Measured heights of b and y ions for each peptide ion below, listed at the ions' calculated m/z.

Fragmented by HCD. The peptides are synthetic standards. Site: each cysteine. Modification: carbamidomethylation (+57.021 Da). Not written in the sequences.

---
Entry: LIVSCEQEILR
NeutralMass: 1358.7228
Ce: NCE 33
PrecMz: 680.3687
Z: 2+
mz_array: [175.119,227.175,288.203,326.244,401.287,413.276,474.234,517.750,530.330,567.285,658.388,787.431,947.461,1034.494,1133.562,1246.646]
intensity_array: [15,85,11,8,8,2,9,6,10,5,19,22,31,100,90,3]
annotation: ["y1","b2","y2","b3","y3","b4","y7++","y8++","y4","y9++","y5","y6","y7","y8","y9","y10"]

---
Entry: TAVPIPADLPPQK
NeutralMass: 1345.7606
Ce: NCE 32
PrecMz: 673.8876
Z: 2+
mz_array: [147.113,173.092,272.160,369.213,372.224,433.243,469.277,482.297,489.785,538.311,582.361,587.845,697.388,768.425,865.478,978.562,1075.615]
intensity_array: [2,62,14,7,4,75,60,2,2,5,20,3,7,5,100,4,62]
annotation: ["y1","b2","b3","b4","y3","y8++","y4","b5","y9++","y10++","y5","y11++","y6","y7","y8","y9","y10"]

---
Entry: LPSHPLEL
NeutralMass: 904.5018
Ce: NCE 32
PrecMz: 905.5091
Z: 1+
mz_array: [211.144,261.145,298.176,374.229,435.235,471.281,532.288,608.340,645.372,695.372,774.414,792.425]
intensity_array: [29,5,3,4,100,49,16,18,14,10,32,25]
annotation: ["b2","y2","b3","y3","b4","y4","b5","y5","b6","y6","b7","y7"]

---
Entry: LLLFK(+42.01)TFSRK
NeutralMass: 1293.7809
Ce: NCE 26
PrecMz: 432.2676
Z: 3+
mz_array: [227.175,390.246,404.737,478.272,534.814,537.314,591.356,638.362,808.468,955.536]
intensity_array: [15,3,13,36,100,6,37,19,16,6]
annotation: ["b2","y3","y6++","y7++","y8++","y4","y9++","y5","y6","y7"]

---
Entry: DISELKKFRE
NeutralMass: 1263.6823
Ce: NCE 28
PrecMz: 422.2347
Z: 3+
mz_array: [148.060,229.118,354.214,410.756,451.230,475.277,518.793,575.335,579.325,707.420,820.504]
intensity_array: [2,4,2,11,4,3,100,3,8,5,3]
annotation: ["y1","b2","y5++","y6++","y3","y7++","y8++","y9++","y4","y5","y6"]